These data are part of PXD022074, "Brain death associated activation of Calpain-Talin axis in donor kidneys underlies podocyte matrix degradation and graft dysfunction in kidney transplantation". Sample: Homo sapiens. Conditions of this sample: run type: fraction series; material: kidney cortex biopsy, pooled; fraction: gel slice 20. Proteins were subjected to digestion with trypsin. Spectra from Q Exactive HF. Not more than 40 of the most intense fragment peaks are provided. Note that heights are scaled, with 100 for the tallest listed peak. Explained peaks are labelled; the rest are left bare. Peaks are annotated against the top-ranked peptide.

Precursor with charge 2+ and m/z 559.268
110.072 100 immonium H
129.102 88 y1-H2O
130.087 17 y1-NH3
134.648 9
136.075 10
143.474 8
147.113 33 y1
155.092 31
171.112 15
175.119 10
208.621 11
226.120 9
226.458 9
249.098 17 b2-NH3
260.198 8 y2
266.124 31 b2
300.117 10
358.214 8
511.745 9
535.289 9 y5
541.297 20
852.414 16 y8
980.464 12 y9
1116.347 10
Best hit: HQSTEGMSIK - very high, 99%
Modified residues: none; Molecular formula: C45H76N14O17S; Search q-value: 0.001; Measured neutral mass: 1116.521 Da; Order not shown by the fragments: S3-E5, G6-S8